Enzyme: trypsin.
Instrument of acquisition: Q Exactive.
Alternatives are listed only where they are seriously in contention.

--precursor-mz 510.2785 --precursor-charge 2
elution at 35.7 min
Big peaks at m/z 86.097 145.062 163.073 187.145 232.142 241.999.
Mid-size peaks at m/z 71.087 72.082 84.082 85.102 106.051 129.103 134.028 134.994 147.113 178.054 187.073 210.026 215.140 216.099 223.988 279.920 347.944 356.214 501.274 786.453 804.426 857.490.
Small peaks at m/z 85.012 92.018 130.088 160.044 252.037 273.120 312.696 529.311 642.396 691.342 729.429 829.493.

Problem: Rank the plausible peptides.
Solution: RAVTTLSGAGS
How sure: 0.99
Other contenders: none

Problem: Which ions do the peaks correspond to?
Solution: immonium L/I 86.097; y2 163.073; y2-H2O 145.062; b8 786.453; b9 857.490; y1 106.051; b7-H2O^2 356.214; immonium V 72.082; y3-H2O 216.099; parent-H2O^2 501.274; y4-H2O 273.120; b6 642.396; b6-H2O^2 312.696; b7 729.429; b5 529.311; a9 829.493

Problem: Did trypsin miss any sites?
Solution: After R1; 1 in total.

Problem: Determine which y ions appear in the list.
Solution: y1 and y2.

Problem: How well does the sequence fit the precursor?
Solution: The calculated m/z equals 510.2776; accordingly, the error equals +1.7 ppm.